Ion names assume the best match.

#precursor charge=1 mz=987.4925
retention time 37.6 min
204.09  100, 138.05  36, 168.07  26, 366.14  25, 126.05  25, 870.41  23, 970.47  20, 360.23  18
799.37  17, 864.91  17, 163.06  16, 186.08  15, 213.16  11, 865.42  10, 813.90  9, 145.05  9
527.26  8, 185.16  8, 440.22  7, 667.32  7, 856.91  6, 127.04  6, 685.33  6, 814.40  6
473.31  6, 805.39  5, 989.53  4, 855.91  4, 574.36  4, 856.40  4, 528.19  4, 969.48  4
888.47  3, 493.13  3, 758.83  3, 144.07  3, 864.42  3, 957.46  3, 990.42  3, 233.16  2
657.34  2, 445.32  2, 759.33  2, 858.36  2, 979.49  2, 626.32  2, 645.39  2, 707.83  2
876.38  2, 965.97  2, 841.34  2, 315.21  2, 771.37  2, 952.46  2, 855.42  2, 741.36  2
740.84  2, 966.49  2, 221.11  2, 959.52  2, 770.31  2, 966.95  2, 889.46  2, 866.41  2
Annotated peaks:
| m/z | ion |
|---|---|
| 440.22 | y4 |
| 527.26 | y5 |
| 626.32 | y6 |
| 741.36 | y7 |
| 685.33 | b6 |
| 799.37 | b7 |
| 870.41 | b8 |
| 667.32 | b6-H2O |
| 657.34 | a6 |
| 969.48 | parent-H2O |
Candidate sequences: {"VFDVSHNAV": 0.99}
Modifications: none; Calculated mass: 986.4821 Da; Precursor error: +3.1 ppm; Share of listed intensity explained: 15%; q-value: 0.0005; Precursor neutral mass: 986.485 Da; Order not shown by the fragments: V1-F2

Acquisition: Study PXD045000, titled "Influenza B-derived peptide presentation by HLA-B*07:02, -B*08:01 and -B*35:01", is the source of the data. Taxon: Homo sapiens. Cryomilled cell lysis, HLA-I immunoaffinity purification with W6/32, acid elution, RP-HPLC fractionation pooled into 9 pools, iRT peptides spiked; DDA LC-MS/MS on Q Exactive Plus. Sample details: strain: C1R.B*35:01; material: B-lymphoblastoid cells; genotype: transfected with HLA-B*35:01; treatment: uninfected; extract: HLA class I peptides immunopurified with W6/32 antibody; fraction: pool 4. No protease step here; the peptides were measured undigested.